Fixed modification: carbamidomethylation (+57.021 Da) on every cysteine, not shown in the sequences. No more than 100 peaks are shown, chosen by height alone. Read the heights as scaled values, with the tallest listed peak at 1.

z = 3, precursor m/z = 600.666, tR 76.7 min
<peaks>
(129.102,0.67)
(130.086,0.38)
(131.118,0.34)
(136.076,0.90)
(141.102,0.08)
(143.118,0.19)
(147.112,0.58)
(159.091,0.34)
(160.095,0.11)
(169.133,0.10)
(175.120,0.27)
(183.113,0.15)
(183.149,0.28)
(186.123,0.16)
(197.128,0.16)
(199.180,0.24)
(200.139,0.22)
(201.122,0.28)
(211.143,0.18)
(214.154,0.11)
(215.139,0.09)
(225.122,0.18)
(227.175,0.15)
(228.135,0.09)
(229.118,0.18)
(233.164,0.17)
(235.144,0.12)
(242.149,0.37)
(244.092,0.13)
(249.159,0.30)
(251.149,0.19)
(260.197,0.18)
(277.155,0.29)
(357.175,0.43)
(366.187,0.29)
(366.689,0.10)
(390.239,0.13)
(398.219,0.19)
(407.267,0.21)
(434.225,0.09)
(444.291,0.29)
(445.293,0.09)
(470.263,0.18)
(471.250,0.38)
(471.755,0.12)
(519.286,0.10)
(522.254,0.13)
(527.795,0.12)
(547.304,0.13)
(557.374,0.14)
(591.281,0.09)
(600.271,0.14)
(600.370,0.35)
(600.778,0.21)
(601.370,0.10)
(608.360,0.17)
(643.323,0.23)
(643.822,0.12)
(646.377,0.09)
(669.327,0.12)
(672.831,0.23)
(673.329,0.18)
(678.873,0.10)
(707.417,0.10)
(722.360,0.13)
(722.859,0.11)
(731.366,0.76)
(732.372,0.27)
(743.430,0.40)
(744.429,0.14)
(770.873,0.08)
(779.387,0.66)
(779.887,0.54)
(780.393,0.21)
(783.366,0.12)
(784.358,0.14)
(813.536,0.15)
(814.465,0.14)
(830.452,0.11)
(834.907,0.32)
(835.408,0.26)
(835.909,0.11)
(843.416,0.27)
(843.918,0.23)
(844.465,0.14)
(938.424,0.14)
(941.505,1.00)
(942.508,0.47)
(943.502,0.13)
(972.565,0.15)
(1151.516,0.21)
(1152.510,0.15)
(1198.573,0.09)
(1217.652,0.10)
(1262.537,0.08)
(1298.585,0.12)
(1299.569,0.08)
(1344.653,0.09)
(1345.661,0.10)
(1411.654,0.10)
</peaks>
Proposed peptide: LDQLIYIPLPDEKSR
Probability correct: 0.99
Modified residues: none
Formula: C82H134N20O25
Matched intensity: 28%
Bond coverage: 11 of 14
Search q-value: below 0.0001
Protein: vesicle-fusing ATPase (A0A7M7G6V3)
Location: 637-651
Taxon: Nasonia vitripennis
Order not shown by the fragments: L1-D2, P10-D11, K13-S14
Assigned peaks:
  136.076 Y immonium
  175.120 y1+
  201.122 a2+
  229.118 b2+
  357.175 b3+
  366.187 y6++
  366.689 y6++ 13C
  390.239 y3+
  470.263 b4+
  471.250 y8++
  471.755 y8++ 13C
  519.286 y4+
  527.795 y9++
  731.366 y6+
  732.372 y6+ 13C
  844.465 y7+
  941.505 y8+
  942.508 y8+ 13C
  1217.652 y10+

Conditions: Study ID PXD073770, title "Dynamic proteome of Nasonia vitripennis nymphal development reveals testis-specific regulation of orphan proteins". This one is from Nasonia vitripennis. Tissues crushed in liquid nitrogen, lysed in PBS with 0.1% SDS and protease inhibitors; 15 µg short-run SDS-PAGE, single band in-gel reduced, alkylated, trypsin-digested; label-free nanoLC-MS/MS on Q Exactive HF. Cleaved with trypsin. Acquisition instrument: Q Exactive HF.